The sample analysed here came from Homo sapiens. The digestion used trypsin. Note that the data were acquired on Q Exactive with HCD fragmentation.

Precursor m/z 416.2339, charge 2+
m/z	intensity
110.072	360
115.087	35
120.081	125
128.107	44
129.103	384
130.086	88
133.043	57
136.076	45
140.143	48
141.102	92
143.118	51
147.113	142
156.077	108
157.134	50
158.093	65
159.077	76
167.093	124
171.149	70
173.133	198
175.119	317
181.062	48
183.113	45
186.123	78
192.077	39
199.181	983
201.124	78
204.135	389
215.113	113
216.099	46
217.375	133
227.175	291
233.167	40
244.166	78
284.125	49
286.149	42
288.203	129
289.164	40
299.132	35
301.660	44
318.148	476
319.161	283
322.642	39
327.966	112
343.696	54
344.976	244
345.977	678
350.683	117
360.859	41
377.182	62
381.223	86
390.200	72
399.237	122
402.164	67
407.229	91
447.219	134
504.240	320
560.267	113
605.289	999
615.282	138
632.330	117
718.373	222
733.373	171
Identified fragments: 147.113 = y1, 319.161 = y2, 390.200 = y3, 447.219 = y4, 504.240 = y5, 605.289 = y6, 718.373 = y7, 227.175 = b2, 129.103 = y1-18, 130.086 = y1-17, 350.683 = y7-18^2, 199.181 = a2, 407.229 = parent-18^2, 216.099 = int TGG
Plausible peptides:
* ILTGGAD(+57.02)K [75%]
Neutral mass: 830.453 Da